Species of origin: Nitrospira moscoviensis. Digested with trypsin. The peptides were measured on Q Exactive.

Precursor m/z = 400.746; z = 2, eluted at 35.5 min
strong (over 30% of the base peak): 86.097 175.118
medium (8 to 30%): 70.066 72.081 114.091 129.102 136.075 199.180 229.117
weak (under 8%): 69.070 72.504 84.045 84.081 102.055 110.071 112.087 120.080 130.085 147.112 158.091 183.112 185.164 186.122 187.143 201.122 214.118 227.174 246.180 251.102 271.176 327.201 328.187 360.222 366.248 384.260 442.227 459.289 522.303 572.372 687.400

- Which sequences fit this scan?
  IDLVNVK
Confidence: confident

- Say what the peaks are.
  immonium L/I (86.097); immonium V (72.081); b2 (229.117); y1-18 (129.102); a2 (201.122); immonium K-17 (84.081); y1 (147.112); y6 (687.400); y3 (360.222); internal VN (214.118); internal VN-28 (186.122); y1-17 (130.085); internal LVN (327.201); y4 (459.289); y2 (246.180); y5 (572.372); internal DLVN (442.227); internal DLV (328.187)